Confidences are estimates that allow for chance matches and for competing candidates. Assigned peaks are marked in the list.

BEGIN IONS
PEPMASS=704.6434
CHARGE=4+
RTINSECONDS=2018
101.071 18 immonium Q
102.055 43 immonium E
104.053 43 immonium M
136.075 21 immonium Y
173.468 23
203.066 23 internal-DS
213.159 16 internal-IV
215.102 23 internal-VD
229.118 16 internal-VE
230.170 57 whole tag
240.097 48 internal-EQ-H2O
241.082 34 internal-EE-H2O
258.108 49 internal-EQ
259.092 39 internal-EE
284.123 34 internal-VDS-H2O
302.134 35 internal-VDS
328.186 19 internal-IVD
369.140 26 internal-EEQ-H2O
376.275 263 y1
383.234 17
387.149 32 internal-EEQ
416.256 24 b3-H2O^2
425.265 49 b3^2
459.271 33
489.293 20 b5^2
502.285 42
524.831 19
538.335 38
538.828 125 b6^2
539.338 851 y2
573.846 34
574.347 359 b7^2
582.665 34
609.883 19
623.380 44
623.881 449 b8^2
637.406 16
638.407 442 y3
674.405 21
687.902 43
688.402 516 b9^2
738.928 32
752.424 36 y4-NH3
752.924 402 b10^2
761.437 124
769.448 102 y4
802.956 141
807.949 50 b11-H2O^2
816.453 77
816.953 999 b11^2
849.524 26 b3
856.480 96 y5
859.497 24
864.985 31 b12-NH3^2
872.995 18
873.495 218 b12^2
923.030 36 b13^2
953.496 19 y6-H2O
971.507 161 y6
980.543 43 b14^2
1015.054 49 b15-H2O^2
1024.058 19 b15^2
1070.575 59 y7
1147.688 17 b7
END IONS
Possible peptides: {"(tmt)-FK(tmt)DAGVAVEEQIVDSMVYK(tmt)": 0.99}
Modifications: a TMT 6/10/11-plex tag on the N-terminus, a TMT 6/10/11-plex tag on K2 and a TMT 6/10/11-plex tag on K19
Theoretical neutral mass: 2814.5446 Da
Mass error: -0.0 ppm
Bond coverage: 15 of 18
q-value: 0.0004
From protein: homoisocitrate dehydrogenase (CTHT_0055150, G0SBX6)
Residues: 218-236
Species: Chaetomium thermophilum
Order not shown by the fragments: F1-D3, A4-G5

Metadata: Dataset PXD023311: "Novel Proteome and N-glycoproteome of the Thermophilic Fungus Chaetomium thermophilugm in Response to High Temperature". Sample from Thermochaetoides thermophila. Sample conditions: strain: CGMCC 3.17990; material: mycelium; medium: CCM medium; time: 3 days growth; temperature: 30, 50 and 55 °C mixed in one TMT set; fraction: 2. Proteins were cut into peptides with trypsin. Acquired on Q Exactive Plus with HCD.